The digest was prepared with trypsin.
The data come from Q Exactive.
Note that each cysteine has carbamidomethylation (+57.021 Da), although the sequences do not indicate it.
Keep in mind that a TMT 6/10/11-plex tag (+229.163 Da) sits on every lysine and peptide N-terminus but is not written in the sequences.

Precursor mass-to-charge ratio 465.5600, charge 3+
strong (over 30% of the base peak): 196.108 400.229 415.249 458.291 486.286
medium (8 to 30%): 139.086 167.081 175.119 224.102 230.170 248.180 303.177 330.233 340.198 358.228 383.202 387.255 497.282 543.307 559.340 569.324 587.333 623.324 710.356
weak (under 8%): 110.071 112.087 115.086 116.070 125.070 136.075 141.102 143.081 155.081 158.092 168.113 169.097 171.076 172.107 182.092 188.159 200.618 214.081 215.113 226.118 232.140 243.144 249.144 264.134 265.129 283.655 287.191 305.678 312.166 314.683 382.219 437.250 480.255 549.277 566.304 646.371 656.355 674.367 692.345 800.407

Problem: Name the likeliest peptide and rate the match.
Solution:
1. GAGATSGS(+79.97)PPAGR (prob. 0.99)

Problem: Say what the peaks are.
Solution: 112.087: imm(R-NH3) | 141.102: internal-PA-CO | 158.092: y1-NH3 | 169.097: internal-PA | 175.119: y1 | 200.618: y4^2 | 215.113: y2-NH3 | 226.118: internal-PAG | 230.170: intact tag | 232.140: y2 | 249.144: y5^2 | 283.655: y6-H3PO4^2 | 287.191: b1 | 303.177: y3 | 312.166: y7-H3PO4^2 | 330.233: a2 | 358.228: b2 | 382.219: y4-H2O | 383.202: y4-NH3 | 387.255: a3 | 400.229: y4 | 415.249: b3 | 458.291: a4 | 480.255: y5-NH3 | 486.286: b4 | 497.282: y5 | 559.340: a5 | 566.304: y6-H3PO4 | 569.324: b5-H2O | 587.333: b5 | 623.324: y7-H3PO4 | 646.371: a6 | 656.355: b6-H2O | 674.367: b6 | 710.356: y8-H3PO4 | 800.407: b8-H3PO4

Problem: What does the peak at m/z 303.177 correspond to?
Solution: What appears at m/z 303.177 is y3, namely the last 3 residues (AGR), charge 1+.

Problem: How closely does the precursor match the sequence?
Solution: +2.0 ppm, based on a calculated m/z of 465.5591.